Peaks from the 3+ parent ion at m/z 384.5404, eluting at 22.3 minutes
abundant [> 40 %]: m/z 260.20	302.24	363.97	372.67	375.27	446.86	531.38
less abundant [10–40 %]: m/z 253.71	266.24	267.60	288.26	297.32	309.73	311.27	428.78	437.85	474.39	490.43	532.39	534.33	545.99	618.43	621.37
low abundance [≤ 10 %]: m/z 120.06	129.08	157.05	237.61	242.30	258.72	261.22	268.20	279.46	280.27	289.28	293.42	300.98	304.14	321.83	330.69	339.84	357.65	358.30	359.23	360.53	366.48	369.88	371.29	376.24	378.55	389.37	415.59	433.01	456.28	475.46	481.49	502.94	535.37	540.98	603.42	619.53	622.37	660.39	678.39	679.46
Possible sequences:
* FRETSGVDLK [confident]
Theoretical neutral mass: 1150.5982 Da; Mass error: +1.0 ppm; Explained intensity: 60%; Backbone bonds with an ion: 6 of 9; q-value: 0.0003; Observed mass: 1150.599 Da; Residues the ladder does not order: R2-T4, L9-K10
Identified fragments: 260.20 -> y2, 375.27 -> y3, 474.39 -> y4, 531.38 -> y5, 266.24 -> y5 2+, 618.43 -> y6, 309.73 -> y6 2+, 502.94 -> y9 2+, 534.33 -> b4, 621.37 -> b5, 311.27 -> b5 2+, 678.39 -> b6, 339.84 -> b6 2+, 389.37 -> b7 2+, 446.86 -> b8 2+, 242.30 -> y2-H2O, 358.30 -> y3-NH3, 302.24 -> b5-H2O 2+, 660.39 -> b6-H2O, 437.85 -> b8-H2O 2+, 376.24 -> y3 iso1, 475.46 -> y4 iso1, 532.39 -> y5 iso1, 535.37 -> b4 iso1, 619.53 -> y6 iso1, 622.37 -> b5 iso1, 679.46 -> b6 iso1

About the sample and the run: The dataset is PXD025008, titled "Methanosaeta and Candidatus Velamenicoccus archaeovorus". Sample conditions: run type: fraction series; organism: Methanosaeta and Candidatus Velamenicoccus archaeovorus (enrichment culture); material: cells; medium: methanogenic medium with limonene as carbon source; fraction: gel slice 10. Proteins were cut into peptides with trypsin. Acquired on LTQ Orbitrap Velos with CID. Fragments were measured at unit resolution, so match them within 0.5 m/z.